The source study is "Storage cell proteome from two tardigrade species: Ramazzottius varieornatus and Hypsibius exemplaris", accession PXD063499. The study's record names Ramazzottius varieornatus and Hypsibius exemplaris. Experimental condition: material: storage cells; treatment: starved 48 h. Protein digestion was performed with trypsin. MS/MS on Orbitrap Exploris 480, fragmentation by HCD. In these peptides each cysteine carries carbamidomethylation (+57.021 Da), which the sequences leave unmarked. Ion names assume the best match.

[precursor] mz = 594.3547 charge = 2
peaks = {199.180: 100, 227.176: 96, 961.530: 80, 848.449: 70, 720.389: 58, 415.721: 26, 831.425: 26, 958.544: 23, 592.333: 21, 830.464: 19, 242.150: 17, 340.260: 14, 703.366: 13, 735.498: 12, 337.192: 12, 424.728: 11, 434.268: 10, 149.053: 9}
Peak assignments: 592.333 (y6) | 720.389 (y7 +Q) | 848.449 (y8 +Q) | 424.728 (y8^2+) | 961.530 (y9 +I) | 227.176 (b2 +IL) | 340.260 (b3 +I) | 703.366 (y7-NH3) | 831.425 (y8-NH3) | 415.721 (y8-H2O^2+) | 199.180 (a2) | 242.150 (internal IQ)
Proposed sequence: ILIQQSASTVK, almost certain, 99%
Elemental formula: C52H94N14O17 | Error: +2.3 ppm | Backbone bonds with an ion: 4 of 10 | Neutral mass: 1186.695 Da | Order not fixed by the main ion series: S6-K11